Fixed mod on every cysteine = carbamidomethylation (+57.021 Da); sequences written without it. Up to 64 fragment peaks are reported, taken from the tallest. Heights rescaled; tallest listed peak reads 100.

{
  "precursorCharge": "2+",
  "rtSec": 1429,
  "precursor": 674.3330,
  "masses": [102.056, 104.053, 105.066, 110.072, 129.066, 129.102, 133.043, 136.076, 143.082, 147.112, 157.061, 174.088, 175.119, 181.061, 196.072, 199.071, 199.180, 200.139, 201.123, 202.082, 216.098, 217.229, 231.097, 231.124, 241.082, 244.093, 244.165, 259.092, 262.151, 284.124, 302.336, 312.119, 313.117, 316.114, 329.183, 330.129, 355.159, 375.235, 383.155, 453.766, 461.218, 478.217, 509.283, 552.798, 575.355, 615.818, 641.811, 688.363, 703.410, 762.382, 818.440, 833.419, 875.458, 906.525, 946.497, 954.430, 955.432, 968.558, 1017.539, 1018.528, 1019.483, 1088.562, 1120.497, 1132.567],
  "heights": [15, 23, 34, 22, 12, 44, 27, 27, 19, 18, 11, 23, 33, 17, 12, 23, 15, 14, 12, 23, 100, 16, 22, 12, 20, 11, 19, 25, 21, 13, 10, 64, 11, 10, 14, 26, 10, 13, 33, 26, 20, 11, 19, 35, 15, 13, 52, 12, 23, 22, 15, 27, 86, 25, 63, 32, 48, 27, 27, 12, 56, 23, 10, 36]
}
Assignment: SQLGEASTLGCPK
Confidence: fair, 75%
Could also be: SQLGEASTIGCPK [speculative, 25%]
These differ only by I and L, which have the same mass.
Ions assigned under the best match: y1 at 147.11 | y2 at 244.17 | y4 at 461.22 | y7 at 762.38 | y8 at 833.42 | y10 at 1019.48 | y11 at 1132.57 | b2 at 216.10 | b3 at 329.18 | y1-H2O at 129.10 | b2-NH3 at 199.07 | E immonium at 102.06 | C(cam) immonium at 133.04
Looks chimeric with: EEAAAGDQSLLSR (2+), giving y1 at 175.12 | b2 at 259.09 | y2 at 262.15 | b3 at 330.13 | y3 at 375.24 | y5 at 575.36 | y6 at 703.41 | y7 at 818.44 | y8 at 875.46 | y9 at 946.50 | y10 at 1017.54

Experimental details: Organism of origin: Giardia duodenalis assemblage B. Conditions of this sample: strain: WBC6; material: trophozoites; genotype: wild type (untransfected); medium: modified TYI-S-33. Protein digestion was performed with trypsin. The peptide ions were fragmented by HCD; the mass spectrometer was Q Exactive HF.